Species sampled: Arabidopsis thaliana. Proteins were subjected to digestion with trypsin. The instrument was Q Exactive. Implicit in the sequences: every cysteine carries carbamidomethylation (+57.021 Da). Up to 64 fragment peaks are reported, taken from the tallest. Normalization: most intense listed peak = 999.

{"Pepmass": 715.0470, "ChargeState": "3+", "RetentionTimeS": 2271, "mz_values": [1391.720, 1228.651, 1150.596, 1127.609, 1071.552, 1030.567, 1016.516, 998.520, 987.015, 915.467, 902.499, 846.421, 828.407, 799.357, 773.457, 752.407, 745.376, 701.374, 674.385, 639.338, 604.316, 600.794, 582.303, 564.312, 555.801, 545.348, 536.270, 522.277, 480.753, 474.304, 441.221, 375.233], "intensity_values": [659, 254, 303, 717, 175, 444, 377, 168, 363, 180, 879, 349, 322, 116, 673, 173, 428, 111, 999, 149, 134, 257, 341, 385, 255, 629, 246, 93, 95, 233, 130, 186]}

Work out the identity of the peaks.
  375.233 y3
  474.304 y4
  545.348 y5
  674.385 y6
  773.457 y7
  902.499 y8
  1030.567 y9
  1127.609 y10
  564.312 y10^2
  1228.651 y11
  1391.720 y12
  987.015 y17^2
  639.338 b6
  752.407 b7
  915.467 b8
  1016.516 b9
  555.801 y10-17^2
  998.520 b9-18
  582.303 internal PAYHL

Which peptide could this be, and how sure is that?
VAPAYHLYTPQEVEAVISR, 99%

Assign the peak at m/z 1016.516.
Peak m/z 1016.516 -> b9: the first 9 residues (VAPAYHLYT), charge 1+.

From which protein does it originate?
Proteasome subunit alpha type-5-B (PAE2, Q42134), residues 218 to 236; number of other genes with the same peptide: 1.

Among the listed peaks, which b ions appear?
b6, b7, b8 and b9.